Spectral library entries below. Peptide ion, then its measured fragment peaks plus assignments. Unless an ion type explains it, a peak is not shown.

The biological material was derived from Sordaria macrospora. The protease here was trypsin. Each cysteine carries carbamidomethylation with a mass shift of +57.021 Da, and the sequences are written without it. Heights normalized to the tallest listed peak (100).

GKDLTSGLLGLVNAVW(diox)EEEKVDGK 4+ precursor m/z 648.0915
(186.124,26) (b2)
(204.133,69) (y2)
(214.120,18) (internal VN)
(225.797,11) (y6+++)
(285.156,49) (internal VNA)
(319.161,32) (y3)
(418.230,11) (y4)
(443.255,12) (b9++)
(606.204,11) (internal W(diox)EEE)
(659.329,14) (b7)
(661.306,15) (y11++)
(754.418,13) (b8-H2O)
(767.869,15) (y13++)
(772.418,100) (b8)
(804.398,25) (y7)
(933.445,39) (y8)
(942.514,48) (b10)
(1055.608,27) (b11)
(1134.484,28) (y9-NH3)
(1151.510,69) (y9)
(1232.573,14) (y10-H2O)
(1250.572,48) (y10)
(1435.667,78) (y12)
Estimated confidence: 0.90

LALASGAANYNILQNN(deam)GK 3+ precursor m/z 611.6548
(129.102,9) (y1-H2O)
(136.075,61) (Imm-Y)
(157.133,36) (a2)
(185.128,54) (b2)
(186.087,6) (internal AN)
(204.134,36) (y2)
(216.097,9) (internal ASG)
(242.150,8) (internal LQ)
(278.113,14) (internal NY)
(287.134,7) (internal ASGA)
(298.212,21) (b3)
(319.160,24) (y3)
(369.248,6) (b4)
(416.176,9) (y4-NH3)
(433.204,39) (y4)
(513.297,5) (b6)
(544.235,27) (y5-NH3)
(561.262,31) (y5)
(584.342,11) (b7)
(655.371,6) (b8)
(674.345,100) (y6)
(769.415,16) (b9)
(787.431,26) (y7)
(884.442,10) (y8-NH3)
(901.475,30) (y8)
(932.475,10) (b10)
(1046.518,10) (b11)
(1064.530,11) (y9)
(1178.566,11) (y10)
Estimated confidence: 0.99